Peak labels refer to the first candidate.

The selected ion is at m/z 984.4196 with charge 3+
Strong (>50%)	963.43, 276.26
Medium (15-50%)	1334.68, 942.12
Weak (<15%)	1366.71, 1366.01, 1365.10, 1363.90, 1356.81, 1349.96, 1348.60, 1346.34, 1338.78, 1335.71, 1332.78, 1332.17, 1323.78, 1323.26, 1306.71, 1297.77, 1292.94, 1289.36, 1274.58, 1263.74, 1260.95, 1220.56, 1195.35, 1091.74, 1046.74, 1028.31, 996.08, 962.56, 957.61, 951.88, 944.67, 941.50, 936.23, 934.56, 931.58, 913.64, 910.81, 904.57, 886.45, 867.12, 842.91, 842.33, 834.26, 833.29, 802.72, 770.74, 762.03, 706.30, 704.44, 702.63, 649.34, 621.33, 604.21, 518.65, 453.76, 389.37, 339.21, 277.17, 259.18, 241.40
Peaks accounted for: 276.26: y2 +TR, 621.33: y5 +ETD, 339.21: b3++ +[TMTpro]-ESR, 934.56: b5 +QE, 963.43: b13++, 1028.31: b14++ +E, 1338.78: b19++, 259.18: y2-NH3, 604.21: y5-NH3, 1306.71: b8-H2O, 649.34: a3, 834.26: b11++ or y20-H2O+++
Match: [TMTpro]-ESRQEEM[Oxidation]NSQQEEEEM[Oxidation]ETDTR
Match probability: 99%
Mods: a TMTpro tag on the N-terminus, oxidation on M7 and oxidation on M16
Molecular formula: C107[13C]7H184N32[15N]2O53S2
Intensity explained: 41%
Bond coverage: 6 of 20
From protein: Splicing factor 3B subunit 2 (Sf3b2, Q3UJB0)
Position in protein: 264-284
Precursor neutral mass: 2950.237 Da
Stretches of unproven order: E1-R3, Q4-E5, E6-E13, E15-M16, E17-D19, T20-R21

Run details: The analysed material came from Mus musculus. The sample: material: cerebellum; tmt mix: wild type and Fmr1 knockout. Protease for the digest: trypsin. Instrument: Orbitrap Eclipse, HCD. MS2 resolution: low (0.5 m/z tolerance).